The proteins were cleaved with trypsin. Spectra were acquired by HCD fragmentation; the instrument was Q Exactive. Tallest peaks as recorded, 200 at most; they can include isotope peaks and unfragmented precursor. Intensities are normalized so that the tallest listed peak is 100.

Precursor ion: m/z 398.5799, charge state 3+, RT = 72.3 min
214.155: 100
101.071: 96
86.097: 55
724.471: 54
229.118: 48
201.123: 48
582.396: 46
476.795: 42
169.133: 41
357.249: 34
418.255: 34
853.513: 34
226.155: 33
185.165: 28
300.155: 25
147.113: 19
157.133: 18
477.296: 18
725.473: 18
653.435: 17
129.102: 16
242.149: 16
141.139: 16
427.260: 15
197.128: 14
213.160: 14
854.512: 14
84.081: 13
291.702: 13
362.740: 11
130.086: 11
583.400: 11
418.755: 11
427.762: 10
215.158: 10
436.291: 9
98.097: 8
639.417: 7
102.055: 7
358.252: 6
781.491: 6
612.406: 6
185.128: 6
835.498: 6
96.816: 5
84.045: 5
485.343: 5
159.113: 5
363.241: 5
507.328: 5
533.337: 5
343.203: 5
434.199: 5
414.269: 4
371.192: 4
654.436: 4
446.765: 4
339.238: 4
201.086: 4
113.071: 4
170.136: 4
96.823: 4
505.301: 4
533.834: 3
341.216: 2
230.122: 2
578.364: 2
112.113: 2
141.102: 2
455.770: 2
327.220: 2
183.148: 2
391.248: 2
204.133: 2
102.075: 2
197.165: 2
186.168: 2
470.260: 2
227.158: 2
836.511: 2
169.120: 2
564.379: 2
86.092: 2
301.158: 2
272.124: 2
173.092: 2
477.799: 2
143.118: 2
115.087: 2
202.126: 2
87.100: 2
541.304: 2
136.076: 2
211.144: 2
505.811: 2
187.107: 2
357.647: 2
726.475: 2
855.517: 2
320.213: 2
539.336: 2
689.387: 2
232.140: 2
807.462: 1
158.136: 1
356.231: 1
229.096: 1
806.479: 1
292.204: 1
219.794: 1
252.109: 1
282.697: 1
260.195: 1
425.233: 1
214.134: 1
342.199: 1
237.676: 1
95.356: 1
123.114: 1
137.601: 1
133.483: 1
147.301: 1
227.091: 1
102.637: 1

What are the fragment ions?
| m/z | ion |
|---|---|
| 147.113 | y1 +K |
| 260.195 | y2 +I |
| 357.249 | y3 +P |
| 485.343 | y4 +K |
| 582.396 | y5 +P |
| 291.702 | y5 2+ |
| 653.435 | y6 +A |
| 327.220 | y6 2+ |
| 724.471 | y7 +A |
| 362.740 | y7 2+ |
| 853.513 | y8 +E |
| 427.260 | y8 2+ |
| 476.795 | y9 2+ +V |
| 533.337 | y10 2+ +L |
| 242.149 | b2 +[Carbamidomethyl]-AL |
| 341.216 | b3 +V |
| 470.260 | b4 +E |
| 129.102 | y1-H2O |
| 130.086 | y1-NH3 |
| 339.238 | y3-H2O |
| 835.498 | y8-H2O |
| 418.255 | y8-H2O 2+ |
| 101.071 | a1 |
| 214.155 | a2 |
| 173.092 | EA-CO internal |
| 183.148 | PI-CO internal |
| 185.165 | LV-CO internal |
| 201.086 | EA internal |
| 201.123 | VE-CO internal |
| 211.144 | PI internal |
| 213.160 | LV internal |
| 226.155 | PK internal |
| 229.118 | VE internal |
| 272.124 | EAA internal |
| 300.155 | VEA internal |
| 342.199 | LVE internal |
| 371.192 | VEAA internal |
| 436.291 | PKPI internal |
| 84.045 | immonium E-H2O |
| 84.081 | immonium K-NH3 |
| 86.097 | immonium L/I |
| 102.055 | immonium E |
| 87.100 | immonium L/I isotope |
| 102.075 | a1 isotope |
| 186.168 | LV-CO internal isotope |
| 202.126 | VE-CO internal isotope |
| 215.158 | a2 isotope |
| 227.158 | PK internal isotope |
| 230.122 | VE internal isotope |
| 292.204 | y5 2+ isotope |
| 301.158 | VEA internal isotope |
| 358.252 | y3 isotope |
| 363.241 | y7 2+ isotope |
| 418.755 | y8-H2O 2+ isotope |
| 427.762 | y8 2+ isotope |
| 477.296 | y9 2+ isotope |
| 477.799 | y9 2+ 2nd isotope |
| 533.834 | y10 2+ isotope |
| 583.400 | y5 isotope |
| 654.436 | y6 isotope |
| 725.473 | y7 isotope |
| 726.475 | y7 2nd isotope |
| 854.512 | y8 isotope |
| 855.517 | y8 2nd isotope |

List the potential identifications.
[Carbamidomethyl]-ALVEAAPKPIK
Posterior probability: 0.85
Could also be: none

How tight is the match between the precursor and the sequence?
Since the calculated m/z is 398.5799, the error works out to -0.1 ppm.

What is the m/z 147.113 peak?
The ion y1 gives the peak at m/z 147.113; it corresponds to the last residue (K), charge 1+.

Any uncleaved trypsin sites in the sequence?
No missed sites.